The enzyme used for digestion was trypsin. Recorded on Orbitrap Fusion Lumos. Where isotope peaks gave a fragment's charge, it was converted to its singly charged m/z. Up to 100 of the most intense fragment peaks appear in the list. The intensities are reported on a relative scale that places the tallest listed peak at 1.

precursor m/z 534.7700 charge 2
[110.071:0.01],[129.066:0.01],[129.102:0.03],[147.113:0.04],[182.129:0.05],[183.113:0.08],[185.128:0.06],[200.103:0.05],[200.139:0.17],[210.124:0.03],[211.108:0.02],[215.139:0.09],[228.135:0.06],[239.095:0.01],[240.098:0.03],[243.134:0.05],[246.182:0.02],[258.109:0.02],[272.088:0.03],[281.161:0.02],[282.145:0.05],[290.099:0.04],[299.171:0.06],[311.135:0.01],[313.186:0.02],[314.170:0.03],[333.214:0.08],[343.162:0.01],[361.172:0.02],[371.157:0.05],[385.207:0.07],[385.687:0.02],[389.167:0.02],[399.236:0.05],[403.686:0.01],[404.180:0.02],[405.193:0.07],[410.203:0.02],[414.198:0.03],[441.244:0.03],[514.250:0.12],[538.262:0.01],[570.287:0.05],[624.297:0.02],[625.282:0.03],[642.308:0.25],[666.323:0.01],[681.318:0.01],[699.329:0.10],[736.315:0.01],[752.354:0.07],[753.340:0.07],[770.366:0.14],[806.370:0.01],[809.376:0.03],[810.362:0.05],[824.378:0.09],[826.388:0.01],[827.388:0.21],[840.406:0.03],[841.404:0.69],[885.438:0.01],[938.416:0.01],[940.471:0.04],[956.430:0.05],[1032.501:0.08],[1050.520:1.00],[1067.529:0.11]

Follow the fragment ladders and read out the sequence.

With m/z 534.7700 and charge 2+, the precursor has a neutral mass of 1067.525 Da.

y ladder, read from the C-terminal end, beginning with water plus a proton (19.018):
y1 185.128: +166.110 = R(+10.01)
y2 314.170: +129.042 = E
y3 385.207: +71.037 = A
y4 514.250: +129.043 = E
y5 642.308: +128.058 = Q
y6 770.366: +128.058 = Q
y7 841.404: +71.038 = A
y8 940.471: +99.067 = V
Between the last y ion and the whole peptide (MH+): 128.06 = Q

The b series goes from the N-terminus, and its starting value is a proton (1.007):
b2 228.135: +227.128 = a gap that fits A + R, or L/I + N, or Q + V (order open)
b3 299.171: +71.036 = A

It matches QVAQQEAER(+10.01), which is 1067.524 Da by calculation.

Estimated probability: 99%
Fragment assignments: 841.404 [y7], 642.308 [y5], 200.139 [a2], 770.366 [y6], 514.250 [y4], 824.378 [y7-NH3], 753.340 [y6-NH3], 752.354 [y6-H2O], 385.207 [y3], 228.135 [b2], 185.128 [y1], 299.171 [b3], 282.145 [b3-NH3], 200.103 [internal AQ], 940.471 [y8], 210.124 [b2-H2O], 625.282 [y5-NH3], 240.098 [internal QE-H2O], 314.170 [y2], 211.108 [b2-NH3], 258.109 [internal QE], 385.687 [y6 2+], 410.203 [b4-NH3], 281.161 [b3-H2O], 624.297 [y5-H2O], 538.262 [b5-NH3], 666.323 [b6-H2O]